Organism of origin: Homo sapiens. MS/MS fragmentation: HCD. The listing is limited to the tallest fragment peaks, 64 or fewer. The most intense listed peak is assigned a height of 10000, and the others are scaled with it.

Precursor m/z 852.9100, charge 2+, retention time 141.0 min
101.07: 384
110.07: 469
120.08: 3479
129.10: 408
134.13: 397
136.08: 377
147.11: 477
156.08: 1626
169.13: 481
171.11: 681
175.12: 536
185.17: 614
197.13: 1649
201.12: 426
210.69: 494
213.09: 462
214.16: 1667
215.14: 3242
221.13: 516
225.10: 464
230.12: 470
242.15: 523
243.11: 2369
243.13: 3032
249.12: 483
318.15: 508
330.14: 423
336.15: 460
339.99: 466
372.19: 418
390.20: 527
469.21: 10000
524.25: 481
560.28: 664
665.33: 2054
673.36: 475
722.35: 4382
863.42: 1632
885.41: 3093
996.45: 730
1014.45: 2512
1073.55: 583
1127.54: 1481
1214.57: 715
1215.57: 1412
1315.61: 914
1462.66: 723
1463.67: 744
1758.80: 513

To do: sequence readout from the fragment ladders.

The uncharged mass of the precursor at m/z 852.9100 (2+) is 1703.805 Da.

y ions read from the C-terminal end; the starting point is water plus a proton (19.018):
y1 156.08: +137.06 = H
y2 243.11: +87.03 = S
y4 469.21: +226.10 = a gap that could be E + P
y6 665.33: +196.12 = a gap that could be P + V
y7 722.35: +57.02 = G
y8 885.41: +163.06 = Y
y9 1014.45: +129.04 = E
y10 1127.54: +113.09 = L/I
y11 1214.57: +87.03 = S
y12 1315.61: +101.04 = T
y13 1462.66: +147.05 = F
MH+ - last y ion: 242.15 = a gap that could be K + N

b ladder as read from the N-terminus, with a proton (1.007) as the base:
b2 243.13: +242.12 = a gap that could be E + L/I, or K + N
b3 390.20: +147.07 = F

Together the steps give [242.12 Da]FTSLEYG[196.12 Da][226.10 Da]SH, with each open stretch written as its mass. L = Leu or Ile.

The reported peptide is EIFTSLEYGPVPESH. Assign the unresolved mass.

Gap 242.12 -> EI (242.127)
Gap 196.12 -> PV (196.121)
Gap 226.10 -> PE (226.095)
Calculated mass 1703.804 Da; observed 1703.805 Da.

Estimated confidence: 0.99
Labelled peaks: 110.07 is H immonium | 120.08 is F immonium | 136.08 is Y immonium | 156.08 is y1 | 169.13 is internal PV-CO | 197.13 is internal PV | 201.12 is internal SL | 215.14 is a2 | 221.13 is internal FT-CO | 225.10 is y2-H2O | 243.11 is y2 | 243.13 is b2 | 249.12 is internal FT | 318.15 is internal YGP | 336.15 is internal FTS | 372.19 is b3-H2O | 390.20 is b3 | 469.21 is y4 | 560.28 is b5-H2O | 665.33 is y6 | 673.36 is b6-H2O | 722.35 is y7 | 885.41 is y8 | 996.45 is y9-H2O | 1014.45 is y9 | 1127.54 is y10 | 1214.57 is y11 | 1315.61 is y12 | 1462.66 is y13 | 1463.67 is y13 isotope